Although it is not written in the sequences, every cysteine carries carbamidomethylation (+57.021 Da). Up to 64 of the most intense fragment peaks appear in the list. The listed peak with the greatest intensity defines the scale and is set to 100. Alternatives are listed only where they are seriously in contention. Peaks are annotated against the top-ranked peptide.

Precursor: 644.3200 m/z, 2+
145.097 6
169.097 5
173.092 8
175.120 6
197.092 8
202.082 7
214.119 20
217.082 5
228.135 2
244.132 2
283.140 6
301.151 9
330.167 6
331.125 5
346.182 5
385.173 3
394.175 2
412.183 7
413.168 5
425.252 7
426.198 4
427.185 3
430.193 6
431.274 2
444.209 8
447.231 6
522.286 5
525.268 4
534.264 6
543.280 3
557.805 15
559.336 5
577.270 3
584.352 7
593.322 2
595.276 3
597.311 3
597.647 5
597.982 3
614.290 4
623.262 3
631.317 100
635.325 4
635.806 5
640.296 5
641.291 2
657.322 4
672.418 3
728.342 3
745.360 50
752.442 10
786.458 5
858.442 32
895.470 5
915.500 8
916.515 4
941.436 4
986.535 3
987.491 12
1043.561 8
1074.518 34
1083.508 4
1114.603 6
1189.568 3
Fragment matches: y1 +R (175.120), y3 +GN (346.182), y4 +T (447.231), y5 +S (534.264), y6 +P (631.317), y7 +N (745.360), y8 +L (858.442), y9 +E (987.491), y10 +S (1074.518), b2 +VN (214.119), b3 +S (301.151), b4 +E (430.193), b5 +L (543.280), b6 +N (657.322), y6-NH3 (614.290), b2-NH3 (197.092), b3-H2O (283.140), b4-H2O (412.183), b4-NH3 (413.168), b5-H2O (525.268), b6-NH3 (640.296), precursor-NH3^2 (635.806), internal-NS (202.082), internal-SE (217.082), internal-LN (228.135), internal-SEL (330.167), internal-NSE (331.125), internal-NSEL (444.209)
Sequences that fit:
- VNSELNPSTGNR, 0.99
PTMs: none | Elemental formula: C51H86N18O21 | Matched intensity: 69% | Protein match: Sister chromatid cohesion protein PDS5 homolog A (PDS5A, Q29RF7) | Organism: Homo sapiens | Residues the ladder does not order: V1-N2, G10-N11

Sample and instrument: Source organism: Homo sapiens. These are HCD spectra.